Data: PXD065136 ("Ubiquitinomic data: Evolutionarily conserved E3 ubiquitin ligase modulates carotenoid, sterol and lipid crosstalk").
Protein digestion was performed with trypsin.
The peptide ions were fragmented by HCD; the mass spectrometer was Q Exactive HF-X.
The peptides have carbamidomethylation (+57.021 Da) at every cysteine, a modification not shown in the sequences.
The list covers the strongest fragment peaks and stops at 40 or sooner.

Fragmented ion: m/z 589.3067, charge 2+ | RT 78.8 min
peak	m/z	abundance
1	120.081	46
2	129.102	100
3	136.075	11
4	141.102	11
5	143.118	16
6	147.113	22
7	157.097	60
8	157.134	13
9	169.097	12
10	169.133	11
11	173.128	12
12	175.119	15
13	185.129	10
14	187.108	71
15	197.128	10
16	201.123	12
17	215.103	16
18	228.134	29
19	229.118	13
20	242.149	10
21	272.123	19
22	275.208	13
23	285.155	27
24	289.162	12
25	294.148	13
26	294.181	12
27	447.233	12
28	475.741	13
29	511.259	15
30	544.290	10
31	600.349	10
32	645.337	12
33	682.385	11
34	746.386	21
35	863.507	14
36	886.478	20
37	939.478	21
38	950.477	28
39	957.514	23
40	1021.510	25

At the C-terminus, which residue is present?
K, that is, lysine.

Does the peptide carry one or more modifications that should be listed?
Yes, it is modified: carbamylation on the N-terminus and oxidation on M9.

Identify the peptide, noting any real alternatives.
- (carb)-IAGFTTHLM(ox)K (90%)

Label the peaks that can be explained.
{"imm(F)": 120.081, "a1": 129.102, "y1": 147.113, "b1": 157.097, "b2": 228.134, "b3": 285.155, "y2": 294.148, "y7++": 447.233, "y8++": 475.741, "y9++": 511.259, "y4": 544.290, "y5": 645.337, "y6-CH4SO": 682.385, "y6": 746.386, "y8-CH4SO": 886.478, "y8": 950.477, "y9-CH4SO": 957.514, "y9": 1021.510}

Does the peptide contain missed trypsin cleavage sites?
None were missed.

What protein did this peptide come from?
40s ribosomal protein s17 (A0A0F7SNK2), residues 106 to 115.

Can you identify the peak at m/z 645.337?
m/z: 645.337 | Ion: y5 | Description: the last 5 residues (THLMK), charge 1+